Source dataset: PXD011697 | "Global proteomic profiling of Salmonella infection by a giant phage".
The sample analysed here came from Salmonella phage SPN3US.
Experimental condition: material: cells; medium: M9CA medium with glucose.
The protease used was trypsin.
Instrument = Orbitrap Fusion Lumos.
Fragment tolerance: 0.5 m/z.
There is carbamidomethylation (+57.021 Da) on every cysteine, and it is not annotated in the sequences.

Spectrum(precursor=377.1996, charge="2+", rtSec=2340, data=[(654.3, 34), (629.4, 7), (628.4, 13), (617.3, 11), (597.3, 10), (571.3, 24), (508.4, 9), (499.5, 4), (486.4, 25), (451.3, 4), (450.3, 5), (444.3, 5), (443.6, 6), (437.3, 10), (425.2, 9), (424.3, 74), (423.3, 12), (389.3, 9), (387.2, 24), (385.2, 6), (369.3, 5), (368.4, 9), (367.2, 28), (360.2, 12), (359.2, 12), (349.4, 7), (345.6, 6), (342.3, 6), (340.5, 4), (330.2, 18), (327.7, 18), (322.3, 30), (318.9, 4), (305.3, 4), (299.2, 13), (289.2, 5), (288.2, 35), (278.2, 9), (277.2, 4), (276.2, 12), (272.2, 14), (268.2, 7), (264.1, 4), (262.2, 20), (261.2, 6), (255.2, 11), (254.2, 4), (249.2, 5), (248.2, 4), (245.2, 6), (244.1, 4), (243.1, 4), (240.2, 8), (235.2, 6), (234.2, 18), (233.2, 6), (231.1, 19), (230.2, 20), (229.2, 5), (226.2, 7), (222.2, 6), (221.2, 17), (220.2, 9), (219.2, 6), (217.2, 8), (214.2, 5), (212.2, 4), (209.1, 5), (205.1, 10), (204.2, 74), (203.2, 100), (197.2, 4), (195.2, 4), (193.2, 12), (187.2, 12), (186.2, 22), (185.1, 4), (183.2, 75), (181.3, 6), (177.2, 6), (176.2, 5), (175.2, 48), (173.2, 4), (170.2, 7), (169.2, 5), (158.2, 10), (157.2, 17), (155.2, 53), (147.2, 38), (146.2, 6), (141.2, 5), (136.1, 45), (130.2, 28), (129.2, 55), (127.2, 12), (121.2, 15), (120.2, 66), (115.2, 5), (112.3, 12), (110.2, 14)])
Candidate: no reliable match
Measured neutral mass: 752.385 Da